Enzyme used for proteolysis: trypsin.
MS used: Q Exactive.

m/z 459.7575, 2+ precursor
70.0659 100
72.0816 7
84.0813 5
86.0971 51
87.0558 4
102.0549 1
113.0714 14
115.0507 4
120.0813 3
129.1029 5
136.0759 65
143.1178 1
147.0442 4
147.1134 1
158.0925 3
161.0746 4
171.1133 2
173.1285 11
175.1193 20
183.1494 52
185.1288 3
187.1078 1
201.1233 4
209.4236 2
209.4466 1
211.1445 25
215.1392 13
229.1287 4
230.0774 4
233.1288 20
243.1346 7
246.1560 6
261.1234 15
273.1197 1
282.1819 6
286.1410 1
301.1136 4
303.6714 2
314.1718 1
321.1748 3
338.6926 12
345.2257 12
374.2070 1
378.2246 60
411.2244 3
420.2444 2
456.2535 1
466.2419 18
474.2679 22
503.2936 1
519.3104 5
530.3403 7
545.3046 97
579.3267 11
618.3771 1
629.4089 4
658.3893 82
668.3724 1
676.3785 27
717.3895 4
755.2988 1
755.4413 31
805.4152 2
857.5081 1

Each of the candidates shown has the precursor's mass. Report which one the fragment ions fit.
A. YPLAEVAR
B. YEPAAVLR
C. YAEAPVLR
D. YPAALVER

Option A: YPLAEVAR. How many b and y ions does each candidate match? 10 for A, 3 for B, 3 for C and 5 for D.

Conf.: firm, 99%
Peak annotations: 70.0659 [imm(P)] | 545.3046 [y_5] | 658.3893 [y_6] | 136.0759 [imm(Y)] | 378.2246 [y_7^2] | 183.1494 [int. PL-CO] | 86.0971 [imm(L/I)] | 755.4413 [y_7] | 211.1445 [int. PL] | 474.2679 [y_4] | 233.1288 [a_2] | 175.1193 [y_1] | 261.1234 [b_2] | 345.2257 [y_3] | 72.0816 [imm(V)] | 282.1819 [int. PLA] | 246.1560 [y_2] | 229.1287 [y_2-NH3] | 411.2244 [int. PLAE] | 158.0925 [y_1-NH3] | 185.1288 [int. LA] | 171.1133 [int. VA] | 314.1718 [int. LAE] | 374.2070 [b_3] | 456.2535 [y_4-H2O] | 143.1178 [int. VA-CO] | 102.0549 [imm(E)]